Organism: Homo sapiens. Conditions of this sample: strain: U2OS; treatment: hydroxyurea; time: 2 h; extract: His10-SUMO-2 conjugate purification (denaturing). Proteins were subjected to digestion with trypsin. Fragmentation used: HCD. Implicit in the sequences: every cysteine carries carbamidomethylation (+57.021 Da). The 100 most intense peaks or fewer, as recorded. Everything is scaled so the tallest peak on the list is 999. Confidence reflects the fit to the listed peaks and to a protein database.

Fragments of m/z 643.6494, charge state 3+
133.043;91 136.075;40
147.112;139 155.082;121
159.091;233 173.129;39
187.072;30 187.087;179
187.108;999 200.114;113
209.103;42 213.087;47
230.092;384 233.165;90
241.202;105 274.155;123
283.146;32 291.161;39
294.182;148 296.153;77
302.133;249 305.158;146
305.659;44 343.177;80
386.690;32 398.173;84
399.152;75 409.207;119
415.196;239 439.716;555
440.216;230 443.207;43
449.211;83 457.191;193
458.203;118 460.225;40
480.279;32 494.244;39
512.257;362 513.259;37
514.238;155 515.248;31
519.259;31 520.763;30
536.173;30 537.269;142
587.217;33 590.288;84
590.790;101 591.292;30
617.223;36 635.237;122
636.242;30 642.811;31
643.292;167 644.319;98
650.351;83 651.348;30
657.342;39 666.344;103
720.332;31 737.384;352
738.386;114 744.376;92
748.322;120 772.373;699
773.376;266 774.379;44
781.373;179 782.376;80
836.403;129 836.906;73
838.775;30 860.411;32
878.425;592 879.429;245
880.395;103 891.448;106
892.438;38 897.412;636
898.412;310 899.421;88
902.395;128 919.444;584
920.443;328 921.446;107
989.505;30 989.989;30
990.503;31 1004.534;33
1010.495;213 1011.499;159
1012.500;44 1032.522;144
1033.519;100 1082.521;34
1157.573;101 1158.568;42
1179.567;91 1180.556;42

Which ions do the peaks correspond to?
imm. C(cam) = 133.043, imm. Y = 136.075, y1+ = 147.112, b1+ = 200.114, y2+ = 294.182, b5-H2O++ = 296.153, b5++ = 305.158, b5++ iso1 = 305.659, b6++ = 386.690, y3+ = 409.207, y7++ = 449.211, b7++ = 460.225, b4-H2O+ = 494.244, b4+ = 512.257, b4+ iso1 = 513.259, y4-H2O+ = 519.259, y4+ = 537.269, y5+ = 650.351, y5+ iso1 = 651.348, int PNTPYF = 720.332, y6+ = 737.384, y6+ iso1 = 738.386, a6+ = 744.376, b6+ = 772.373, b6+ iso1 = 773.376, b6+ iso2 = 774.379, y7-NH3+ = 880.395, a7+ = 891.448, y7+ = 897.412, y7+ iso1 = 898.412, y7+ iso2 = 899.421, b7+ = 919.444, b7+ iso1 = 920.443, b7+ iso2 = 921.446, a8+ = 1004.534, y8+ = 1010.495, y8+ iso1 = 1011.499, y8+ iso2 = 1012.500, b8+ = 1032.522, b8+ iso1 = 1033.519, y9+ = 1157.573, y9+ iso1 = 1158.568

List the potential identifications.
{"[+43.0058]-RPNTPYFICSIQDFK": 0.99}

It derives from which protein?
Arginine-glutamic acid dipeptide repeats protein (RERE, Q9P2R6), residues 117 to 131.

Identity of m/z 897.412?
Peak at m/z 897.412, assigned y7+: the last 7 residues (CSIQDFK), charge 1+.

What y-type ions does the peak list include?
y1, y2, y3, y4, y5, y6, y7, y8 and y9.

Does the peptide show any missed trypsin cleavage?
No.